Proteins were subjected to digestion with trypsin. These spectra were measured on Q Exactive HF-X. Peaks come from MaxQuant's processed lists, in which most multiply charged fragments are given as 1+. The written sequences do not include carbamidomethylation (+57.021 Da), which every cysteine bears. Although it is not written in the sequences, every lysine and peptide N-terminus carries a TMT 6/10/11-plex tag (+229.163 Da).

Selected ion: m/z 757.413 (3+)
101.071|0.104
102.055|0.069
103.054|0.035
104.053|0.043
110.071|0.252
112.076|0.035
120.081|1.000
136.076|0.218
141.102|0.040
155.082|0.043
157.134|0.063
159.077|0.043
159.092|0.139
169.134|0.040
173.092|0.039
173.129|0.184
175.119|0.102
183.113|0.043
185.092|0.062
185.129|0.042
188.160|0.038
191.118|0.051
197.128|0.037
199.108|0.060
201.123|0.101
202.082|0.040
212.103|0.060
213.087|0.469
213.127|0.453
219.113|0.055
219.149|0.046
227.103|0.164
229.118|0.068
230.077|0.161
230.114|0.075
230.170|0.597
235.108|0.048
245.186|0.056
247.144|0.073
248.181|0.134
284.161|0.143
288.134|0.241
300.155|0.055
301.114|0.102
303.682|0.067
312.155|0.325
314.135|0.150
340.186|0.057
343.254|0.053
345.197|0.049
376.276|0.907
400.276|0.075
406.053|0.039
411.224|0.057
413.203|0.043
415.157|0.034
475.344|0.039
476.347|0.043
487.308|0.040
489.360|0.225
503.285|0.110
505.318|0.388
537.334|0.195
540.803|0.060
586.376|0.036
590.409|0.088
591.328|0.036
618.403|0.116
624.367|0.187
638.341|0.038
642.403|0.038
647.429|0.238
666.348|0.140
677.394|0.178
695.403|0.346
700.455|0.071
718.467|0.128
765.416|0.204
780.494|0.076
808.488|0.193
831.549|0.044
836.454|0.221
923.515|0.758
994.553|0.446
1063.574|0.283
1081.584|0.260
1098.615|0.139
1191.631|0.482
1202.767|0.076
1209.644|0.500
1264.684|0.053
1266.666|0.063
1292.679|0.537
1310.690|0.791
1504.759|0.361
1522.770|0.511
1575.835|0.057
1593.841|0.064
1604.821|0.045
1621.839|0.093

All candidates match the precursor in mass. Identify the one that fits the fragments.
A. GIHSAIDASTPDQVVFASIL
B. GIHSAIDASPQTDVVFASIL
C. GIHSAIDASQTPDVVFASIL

GIHSAIDASQTPDVVFASIL, labeled C.

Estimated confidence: 98%
Interpreted peaks: Imm-Q at 101.071; Imm-H at 110.071; Imm-F at 120.081; AI-28 internal at 157.134; SA internal at 159.077; SI-28 internal at 173.129; SI-18 internal at 183.113; PD-28 internal at 185.092; AI internal at 185.129; FA-28 internal at 191.118; TP internal at 199.108; SI internal at 201.123; QT-18 internal at 212.103; PD internal at 213.087; FA internal at 219.113; VF-28 internal at 219.149; ID internal at 229.118; QT internal at 230.114; intact tag at 230.170; y2 at 245.186; VF internal at 247.144; AID internal at 300.155; b4-18^2+ at 303.682; PDV internal at 312.155; TPD internal at 314.135; b2 at 400.276; PDVV internal at 411.224; TPDV internal at 413.203; b3 at 537.334; b4 at 624.367; b5-18 at 677.394; b5 at 695.403; a6 at 780.494; b6 at 808.488; b7 at 923.515; b8 at 994.553; b9-18 at 1063.574; b9 at 1081.584; b10-18 at 1191.631; b10 at 1209.644; b11-18 at 1292.679; b11 at 1310.690; b13-18 at 1504.759; b13 at 1522.770; y15 at 1575.835; a14 at 1593.841; b14-17 at 1604.821; b14 at 1621.839